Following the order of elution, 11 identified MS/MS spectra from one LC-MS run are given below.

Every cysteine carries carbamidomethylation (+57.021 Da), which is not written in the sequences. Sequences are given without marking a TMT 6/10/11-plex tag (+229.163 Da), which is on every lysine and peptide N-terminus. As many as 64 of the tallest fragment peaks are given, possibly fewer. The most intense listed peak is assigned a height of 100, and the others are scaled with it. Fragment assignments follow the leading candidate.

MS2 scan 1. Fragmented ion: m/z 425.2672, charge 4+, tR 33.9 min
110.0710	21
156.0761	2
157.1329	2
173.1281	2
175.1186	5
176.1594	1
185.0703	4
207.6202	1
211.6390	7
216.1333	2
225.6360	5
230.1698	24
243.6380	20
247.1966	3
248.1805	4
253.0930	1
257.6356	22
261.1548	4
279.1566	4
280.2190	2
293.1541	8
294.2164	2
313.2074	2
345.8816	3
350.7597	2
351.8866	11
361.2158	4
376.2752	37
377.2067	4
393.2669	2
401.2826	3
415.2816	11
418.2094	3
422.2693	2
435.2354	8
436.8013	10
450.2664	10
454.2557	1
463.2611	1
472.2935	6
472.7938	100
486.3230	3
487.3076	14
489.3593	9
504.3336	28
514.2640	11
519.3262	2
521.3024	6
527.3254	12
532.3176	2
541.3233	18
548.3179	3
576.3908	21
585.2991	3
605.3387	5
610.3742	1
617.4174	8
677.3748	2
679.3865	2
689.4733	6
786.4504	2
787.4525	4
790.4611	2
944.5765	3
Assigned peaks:
m/z 376.2752: y1
m/z 504.3336: y2
m/z 617.4174: y3
m/z 294.2164: b1(2+)
m/z 350.7597: b2(2+)
m/z 415.2816: b3(2+)
m/z 944.5765: b4
m/z 472.7938: b4(2+)
m/z 541.3233: b5(2+)
m/z 361.2158: b5(3+)
m/z 486.3230: y2-H2O
m/z 487.3076: y2-NH3
m/z 532.3176: b5-H2O(2+)
m/z 253.0930: int(DH)
m/z 110.0710: imm H
m/z 230.1698: cleaved tag
Call: KLEDHLQK
ID confidence: 99%
Calculated mass: 1697.0444 Da
Explained intensity: 52%
Protein: Protein Hook homolog 2 (Hook2, Q7TMK6)
Species: Mus musculus

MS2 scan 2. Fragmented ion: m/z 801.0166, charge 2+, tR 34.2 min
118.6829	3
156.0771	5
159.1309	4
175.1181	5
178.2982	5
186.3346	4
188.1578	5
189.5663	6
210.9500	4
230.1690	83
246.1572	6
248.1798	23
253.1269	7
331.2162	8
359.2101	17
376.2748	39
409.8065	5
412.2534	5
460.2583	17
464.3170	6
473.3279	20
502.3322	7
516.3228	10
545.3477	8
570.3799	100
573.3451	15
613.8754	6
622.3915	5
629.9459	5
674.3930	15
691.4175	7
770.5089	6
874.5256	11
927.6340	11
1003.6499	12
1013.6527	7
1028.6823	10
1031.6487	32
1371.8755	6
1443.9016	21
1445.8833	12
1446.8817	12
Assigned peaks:
m/z 376.2748: y1
m/z 473.3279: y2
m/z 570.3799: y3
m/z 927.6340: y4
m/z 464.3170: y4(2+)
m/z 1028.6823: y5
m/z 359.2101: b1
m/z 460.2583: b2
m/z 573.3451: b3
m/z 674.3930: b4
m/z 1031.6487: b5
m/z 516.3228: b5(2+)
m/z 331.2162: a1
m/z 545.3477: a3
m/z 1003.6499: a5
m/z 230.1690: cleaved tag
Call: ETITKPPK
ID confidence: 99%
Calculated mass: 1600.0168 Da
Explained intensity: 68%

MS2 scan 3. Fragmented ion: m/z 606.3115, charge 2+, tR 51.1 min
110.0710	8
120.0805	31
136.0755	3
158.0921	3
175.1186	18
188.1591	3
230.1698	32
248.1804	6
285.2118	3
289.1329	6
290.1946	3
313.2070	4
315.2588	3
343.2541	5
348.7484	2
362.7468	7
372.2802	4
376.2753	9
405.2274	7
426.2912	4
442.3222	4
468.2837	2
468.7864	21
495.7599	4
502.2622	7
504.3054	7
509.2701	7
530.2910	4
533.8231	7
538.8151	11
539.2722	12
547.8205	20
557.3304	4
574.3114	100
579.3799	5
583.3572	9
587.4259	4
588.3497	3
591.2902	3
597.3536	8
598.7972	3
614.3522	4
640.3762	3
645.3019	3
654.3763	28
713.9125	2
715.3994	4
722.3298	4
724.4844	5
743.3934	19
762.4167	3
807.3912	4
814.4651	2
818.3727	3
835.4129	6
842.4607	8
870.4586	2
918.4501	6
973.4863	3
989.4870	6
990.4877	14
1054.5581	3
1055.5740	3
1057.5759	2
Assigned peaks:
m/z 175.1186: y1
m/z 405.2274: y3
m/z 591.2902: y5
m/z 722.3298: y6
m/z 835.4129: y7
m/z 807.3912: b5
m/z 158.0921: y1-NH3
m/z 289.1329: y2-NH3
m/z 426.2912: b2-CH4SO
m/z 557.3304: b3-CH4SO
m/z 614.3522: b4-CH4SO
m/z 743.3934: b5-CH4SO
m/z 842.4607: b6-CH4SO
m/z 574.3114: p-CH4SO(2+)
m/z 230.1698: cleaved tag
Call: M[+15.9949]LMGEVMR
ID confidence: 90%
Calculated mass: 1210.6075 Da
Explained intensity: 41%

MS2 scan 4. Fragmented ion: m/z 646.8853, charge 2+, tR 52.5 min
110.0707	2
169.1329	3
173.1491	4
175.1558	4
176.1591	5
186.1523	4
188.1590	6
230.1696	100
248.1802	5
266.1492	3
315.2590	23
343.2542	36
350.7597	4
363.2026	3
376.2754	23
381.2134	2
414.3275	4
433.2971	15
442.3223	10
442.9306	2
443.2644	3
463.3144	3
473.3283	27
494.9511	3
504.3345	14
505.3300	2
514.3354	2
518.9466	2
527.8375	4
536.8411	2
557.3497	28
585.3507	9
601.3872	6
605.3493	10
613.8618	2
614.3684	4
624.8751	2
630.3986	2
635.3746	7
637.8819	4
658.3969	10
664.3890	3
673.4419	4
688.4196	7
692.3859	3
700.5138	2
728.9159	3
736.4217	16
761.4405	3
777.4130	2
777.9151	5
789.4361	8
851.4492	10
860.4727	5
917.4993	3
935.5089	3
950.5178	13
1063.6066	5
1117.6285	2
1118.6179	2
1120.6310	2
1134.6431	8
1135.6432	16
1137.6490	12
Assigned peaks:
m/z 376.2754: y1
m/z 433.2971: y2
m/z 504.3345: y3
m/z 635.3746: y4
m/z 736.4217: y5
m/z 851.4492: y6
m/z 950.5178: y7
m/z 343.2542: b1
m/z 442.3223: b2
m/z 557.3497: b3
m/z 658.3969: b4
m/z 789.4361: b5
m/z 860.4727: b6
m/z 917.4993: b7
m/z 315.2590: a1
m/z 414.3275: a2
m/z 630.3986: a4
m/z 761.4405: a5
m/z 637.8819: p-H2O(2+)
m/z 230.1696: cleaved tag
Call: LVDTMAGK
ID confidence: 99%
Calculated mass: 1291.7576 Da
Explained intensity: 61%

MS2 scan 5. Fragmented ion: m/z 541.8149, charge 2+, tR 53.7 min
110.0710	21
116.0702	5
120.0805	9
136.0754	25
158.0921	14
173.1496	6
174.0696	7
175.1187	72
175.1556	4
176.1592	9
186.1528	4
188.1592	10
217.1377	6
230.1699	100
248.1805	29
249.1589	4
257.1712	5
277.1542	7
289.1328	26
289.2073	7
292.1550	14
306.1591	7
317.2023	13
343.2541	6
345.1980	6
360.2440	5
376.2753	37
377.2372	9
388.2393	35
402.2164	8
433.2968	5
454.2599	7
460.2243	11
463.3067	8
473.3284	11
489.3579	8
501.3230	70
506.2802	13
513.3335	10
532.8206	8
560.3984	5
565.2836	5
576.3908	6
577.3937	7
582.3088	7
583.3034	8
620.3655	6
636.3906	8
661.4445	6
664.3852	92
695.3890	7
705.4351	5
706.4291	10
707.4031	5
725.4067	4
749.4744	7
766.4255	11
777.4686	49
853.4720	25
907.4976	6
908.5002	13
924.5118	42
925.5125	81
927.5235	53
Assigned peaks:
m/z 175.1187: y1
m/z 306.1591: y2
m/z 582.3088: y4
m/z 695.3890: y5
m/z 766.4255: y6
m/z 317.2023: b1
m/z 388.2393: b2
m/z 501.3230: b3
m/z 664.3852: b4
m/z 777.4686: b5
m/z 158.0921: y1-NH3
m/z 289.1328: y2-NH3
m/z 402.2164: y3-NH3
m/z 565.2836: y4-NH3
m/z 289.2073: a1
m/z 360.2440: a2
m/z 473.3284: a3
m/z 636.3906: a4
m/z 749.4744: a5
m/z 249.1589: int(IY-CO)
m/z 277.1542: int(IY)
m/z 136.0754: imm Y
m/z 230.1699: cleaved tag
Call: SAIYLMR
ID confidence: 99%
Calculated mass: 1081.6157 Da
Explained intensity: 52%
Protein: T-cell immunomodulatory protein (Itfg1, Q99KW9)
Species: Mus musculus

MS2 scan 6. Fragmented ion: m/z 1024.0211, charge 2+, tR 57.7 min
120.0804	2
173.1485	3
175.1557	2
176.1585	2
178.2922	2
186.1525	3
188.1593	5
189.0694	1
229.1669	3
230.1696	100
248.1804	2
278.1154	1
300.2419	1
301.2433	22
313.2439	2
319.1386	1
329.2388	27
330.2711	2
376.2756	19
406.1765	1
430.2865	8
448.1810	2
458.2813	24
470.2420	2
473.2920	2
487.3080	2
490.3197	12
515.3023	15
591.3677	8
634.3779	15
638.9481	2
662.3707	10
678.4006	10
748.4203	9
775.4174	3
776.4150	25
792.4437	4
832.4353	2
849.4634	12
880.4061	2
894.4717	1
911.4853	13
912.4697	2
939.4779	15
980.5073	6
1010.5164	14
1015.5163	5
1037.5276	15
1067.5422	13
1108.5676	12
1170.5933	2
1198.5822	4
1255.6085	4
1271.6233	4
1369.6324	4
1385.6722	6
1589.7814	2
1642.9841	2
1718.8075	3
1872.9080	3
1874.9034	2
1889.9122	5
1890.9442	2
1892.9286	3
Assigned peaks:
m/z 376.2756: y1
m/z 490.3197: y2
m/z 591.3677: y3
m/z 678.4006: y4
m/z 792.4437: y5
m/z 849.4634: y6
m/z 980.5073: y7
m/z 1037.5276: y8
m/z 1108.5676: y9
m/z 1271.6233: y10
m/z 1385.6722: y11
m/z 1718.8075: y14
m/z 329.2388: b1
m/z 458.2813: b2
m/z 515.3023: b3
m/z 662.3707: b4
m/z 776.4150: b5
m/z 939.4779: b6
m/z 1010.5164: b7
m/z 1067.5422: b8
m/z 1198.5822: b9
m/z 1255.6085: b10
m/z 1369.6324: b11
m/z 473.2920: y2-NH3
m/z 775.4174: y5-NH3
m/z 832.4353: y6-NH3
m/z 301.2433: a1
m/z 430.2865: a2
m/z 487.3080: a3
m/z 634.3779: a4
m/z 748.4203: a5
m/z 911.4853: a6
m/z 1015.5163: p-NH3(2+)
m/z 189.0694: int(GM)
m/z 278.1154: int(NY)
m/z 319.1386: int(GFN)
m/z 448.1810: int(EGFN)
m/z 120.0804: imm F
m/z 230.1696: cleaved tag
Call: VEGFNYAGMGNSTNK
ID confidence: 99%
Calculated mass: 2046.0246 Da
Explained intensity: 88%
Protein: ATP-dependent RNA helicase A (Dhx9, O70133)
Species: Mus musculus

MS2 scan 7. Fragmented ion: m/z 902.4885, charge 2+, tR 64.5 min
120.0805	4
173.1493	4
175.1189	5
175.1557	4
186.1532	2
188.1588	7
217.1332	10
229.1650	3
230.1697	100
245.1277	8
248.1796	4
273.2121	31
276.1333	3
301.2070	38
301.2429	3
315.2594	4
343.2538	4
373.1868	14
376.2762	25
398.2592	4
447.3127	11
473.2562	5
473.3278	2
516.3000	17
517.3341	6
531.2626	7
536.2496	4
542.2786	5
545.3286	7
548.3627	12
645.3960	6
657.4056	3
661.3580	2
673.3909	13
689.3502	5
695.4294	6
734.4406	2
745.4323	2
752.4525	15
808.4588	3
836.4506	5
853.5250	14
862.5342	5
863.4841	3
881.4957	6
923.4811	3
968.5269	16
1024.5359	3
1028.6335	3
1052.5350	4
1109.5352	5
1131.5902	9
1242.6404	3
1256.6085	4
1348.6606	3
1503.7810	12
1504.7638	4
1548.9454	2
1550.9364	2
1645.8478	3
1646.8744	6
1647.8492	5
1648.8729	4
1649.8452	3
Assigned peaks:
m/z 376.2762: y1
m/z 447.3127: y2
m/z 548.3627: y3
m/z 695.4294: y4
m/z 752.4525: y5
m/z 881.4957: y6
m/z 968.5269: y7
m/z 1131.5902: y8
m/z 1503.7810: y11
m/z 301.2070: b1
m/z 398.2592: b2
m/z 545.3286: b3
m/z 673.3909: b4
m/z 836.4506: b5
m/z 923.4811: b6
m/z 1052.5350: b7
m/z 1109.5352: b8
m/z 1256.6085: b9
m/z 734.4406: y5-H2O
m/z 863.4841: y6-H2O
m/z 273.2121: a1
m/z 517.3341: a3
m/z 645.3960: a4
m/z 808.4588: a5
m/z 1024.5359: a7
m/z 217.1332: int(PF-CO)
m/z 245.1277: int(PF)
m/z 276.1333: int(FQ)
m/z 373.1868: int(PFQ)
m/z 536.2496: int(PFQY)
m/z 120.0805: imm F
m/z 230.1697: cleaved tag
Call: APFQYSEGFTAK
ID confidence: 99%
Calculated mass: 1802.9609 Da
Explained intensity: 73%
Protein: Protein piccolo (Pclo, Q9QYX7)
Species: Mus musculus

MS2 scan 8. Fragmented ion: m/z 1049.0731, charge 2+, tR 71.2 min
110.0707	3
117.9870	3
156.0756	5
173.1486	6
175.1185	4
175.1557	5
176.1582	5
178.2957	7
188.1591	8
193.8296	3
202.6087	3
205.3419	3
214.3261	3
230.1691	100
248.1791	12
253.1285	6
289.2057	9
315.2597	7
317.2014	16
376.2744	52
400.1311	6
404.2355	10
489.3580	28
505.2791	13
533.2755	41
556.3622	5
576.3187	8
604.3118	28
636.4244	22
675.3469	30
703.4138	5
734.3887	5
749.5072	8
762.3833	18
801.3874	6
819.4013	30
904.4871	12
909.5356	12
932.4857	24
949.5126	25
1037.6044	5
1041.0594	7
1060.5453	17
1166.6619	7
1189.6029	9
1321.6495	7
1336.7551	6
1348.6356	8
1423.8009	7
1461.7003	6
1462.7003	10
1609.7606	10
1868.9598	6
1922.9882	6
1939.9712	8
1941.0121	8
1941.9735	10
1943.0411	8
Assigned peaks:
m/z 376.2744: y1
m/z 489.3580: y2
m/z 636.4244: y3
m/z 749.5072: y4
m/z 909.5356: y5
m/z 1037.6044: y6
m/z 317.2014: b1
m/z 404.2355: b2
m/z 533.2755: b3
m/z 604.3118: b4
m/z 675.3469: b5
m/z 762.3833: b6
m/z 819.4013: b7
m/z 932.4857: b8
m/z 1060.5453: b9
m/z 1348.6356: b11
m/z 1461.7003: b12
m/z 801.3874: b7-H2O
m/z 289.2057: a1
m/z 505.2791: a3
m/z 576.3187: a4
m/z 734.3887: a6
m/z 904.4871: a8
m/z 230.1691: cleaved tag
m/z 1462.7003: b12 iso1
Call: SSEAASGIQQCLFLK
ID confidence: 99%
Calculated mass: 2096.1342 Da
Explained intensity: 70%
Protein: E3 ubiquitin-protein ligase TRIM32 (Trim32, Q8CH72)
Species: Mus musculus

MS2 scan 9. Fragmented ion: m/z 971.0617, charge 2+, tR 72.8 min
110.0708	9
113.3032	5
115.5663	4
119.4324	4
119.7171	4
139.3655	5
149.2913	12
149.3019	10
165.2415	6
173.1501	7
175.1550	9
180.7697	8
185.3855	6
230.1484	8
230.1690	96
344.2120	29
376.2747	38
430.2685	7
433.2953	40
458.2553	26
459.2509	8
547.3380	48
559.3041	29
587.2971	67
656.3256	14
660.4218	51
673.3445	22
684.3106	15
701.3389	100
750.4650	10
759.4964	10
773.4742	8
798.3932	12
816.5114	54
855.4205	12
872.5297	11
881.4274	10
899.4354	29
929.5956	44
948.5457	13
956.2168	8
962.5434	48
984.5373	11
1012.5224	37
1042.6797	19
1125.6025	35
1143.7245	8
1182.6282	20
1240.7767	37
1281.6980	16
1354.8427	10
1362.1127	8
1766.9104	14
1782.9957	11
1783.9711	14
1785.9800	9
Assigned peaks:
m/z 376.2747: y1
m/z 433.2953: y2
m/z 547.3380: y3
m/z 660.4218: y4
m/z 759.4964: y5
m/z 816.5114: y6
m/z 929.5956: y7
m/z 1042.6797: y8
m/z 1143.7245: y9
m/z 1240.7767: y10
m/z 344.2120: b1
m/z 458.2553: b2
m/z 587.2971: b3
m/z 701.3389: b4
m/z 798.3932: b5
m/z 899.4354: b6
m/z 1012.5224: b7
m/z 1125.6025: b8
m/z 1182.6282: b9
m/z 1281.6980: b10
m/z 684.3106: b4-NH3
m/z 881.4274: b6-H2O
m/z 559.3041: a3
m/z 673.3445: a4
m/z 962.5434: p-NH3(2+)
m/z 230.1690: cleaved tag
Call: NNENPTLLGVLNGK
ID confidence: 99%
Calculated mass: 1940.1097 Da
Explained intensity: 78%

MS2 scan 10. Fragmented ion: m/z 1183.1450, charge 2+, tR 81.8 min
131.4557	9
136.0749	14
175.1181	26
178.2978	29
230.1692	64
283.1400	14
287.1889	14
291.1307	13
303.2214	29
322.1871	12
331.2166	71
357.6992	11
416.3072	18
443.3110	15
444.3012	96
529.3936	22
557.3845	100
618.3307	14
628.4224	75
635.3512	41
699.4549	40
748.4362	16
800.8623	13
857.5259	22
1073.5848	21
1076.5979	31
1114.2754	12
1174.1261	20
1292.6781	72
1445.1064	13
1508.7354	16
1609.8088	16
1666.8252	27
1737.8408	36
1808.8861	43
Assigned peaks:
m/z 175.1181: y1
m/z 635.3512: y5
m/z 748.4362: y6
m/z 1076.5979: y10
m/z 1292.6781: y12
m/z 1508.7354: y14
m/z 1609.8088: y15
m/z 1666.8252: y16
m/z 1737.8408: y17
m/z 1808.8861: y18
m/z 331.2166: b1
m/z 444.3012: b2
m/z 557.3845: b3
m/z 628.4224: b4
m/z 699.4549: b5
m/z 857.5259: b7
m/z 1073.5848: b9
m/z 618.3307: y5-NH3
m/z 303.2214: a1
m/z 416.3072: a2
m/z 529.3936: a3
m/z 1174.1261: p-H2O(2+)
m/z 136.0749: imm Y
m/z 230.1692: cleaved tag
Call: TLLAAGTTDSEGVATLPLSYR
ID confidence: 99%
Calculated mass: 2364.2739 Da
Explained intensity: 86%

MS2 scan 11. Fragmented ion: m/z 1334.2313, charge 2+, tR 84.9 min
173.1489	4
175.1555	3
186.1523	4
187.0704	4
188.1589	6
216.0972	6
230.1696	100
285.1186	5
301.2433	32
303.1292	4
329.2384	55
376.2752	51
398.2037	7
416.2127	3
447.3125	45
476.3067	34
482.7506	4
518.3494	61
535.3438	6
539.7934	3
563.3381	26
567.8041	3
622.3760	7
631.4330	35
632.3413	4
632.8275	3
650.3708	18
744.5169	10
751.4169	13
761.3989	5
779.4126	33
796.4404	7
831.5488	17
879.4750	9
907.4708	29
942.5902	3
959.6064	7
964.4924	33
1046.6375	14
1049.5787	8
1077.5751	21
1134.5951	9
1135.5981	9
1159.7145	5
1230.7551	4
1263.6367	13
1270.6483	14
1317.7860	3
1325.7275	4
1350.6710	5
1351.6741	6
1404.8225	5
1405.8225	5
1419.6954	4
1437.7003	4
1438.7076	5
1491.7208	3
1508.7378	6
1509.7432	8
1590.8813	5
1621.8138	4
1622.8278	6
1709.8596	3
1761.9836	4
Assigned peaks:
m/z 376.2752: y1
m/z 447.3125: y2
m/z 518.3494: y3
m/z 631.4330: y4
m/z 744.5169: y5
m/z 831.5488: y6
m/z 959.6064: y7
m/z 1046.6375: y8
m/z 1159.7145: y9
m/z 1230.7551: y10
m/z 1317.7860: y11
m/z 1404.8225: y12
m/z 1590.8813: y14
m/z 329.2384: b1
m/z 476.3067: b2
m/z 563.3381: b3
m/z 650.3708: b4
m/z 779.4126: b5
m/z 907.4708: b6
m/z 964.4924: b7
m/z 1077.5751: b8
m/z 1134.5951: b9
m/z 1263.6367: b10
m/z 1350.6710: b11
m/z 1437.7003: b12
m/z 1508.7378: b13
m/z 1621.8138: b14
m/z 761.3989: b5-H2O
m/z 1419.6954: b12-H2O
m/z 1491.7208: b13-NH3
m/z 301.2433: a1
m/z 535.3438: a3
m/z 622.3760: a4
m/z 751.4169: a5
m/z 879.4750: a6
m/z 1049.5787: a8
m/z 1325.7275: p-NH3(2+)
m/z 187.0704: int(GE)
m/z 216.0972: int(SQ)
m/z 285.1186: int(SQS-H2O)
m/z 303.1292: int(SQS)
m/z 416.2127: int(LSQS)
m/z 230.1696: cleaved tag
m/z 1135.5981: b9 iso1
m/z 1351.6741: b11 iso1
m/z 1405.8225: y12 iso1
m/z 1438.7076: b12 iso1
m/z 1509.7432: b13 iso1
m/z 1622.8278: b14 iso1
Call: VFSSEQGLGESSALSQSIIAAK
ID confidence: 99%
Calculated mass: 2666.4533 Da
Explained intensity: 92%
Protein: YLP motif-containing protein 1 (Ylpm1, Q9R0I7)
Species: Mus musculus

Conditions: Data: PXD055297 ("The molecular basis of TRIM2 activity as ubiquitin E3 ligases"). The study's record names Homo sapiens and Mus musculus. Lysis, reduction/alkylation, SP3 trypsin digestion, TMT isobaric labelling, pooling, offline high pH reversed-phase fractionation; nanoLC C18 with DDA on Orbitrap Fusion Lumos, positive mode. Proteolysis: trypsin. The data were collected using HCD fragmentation.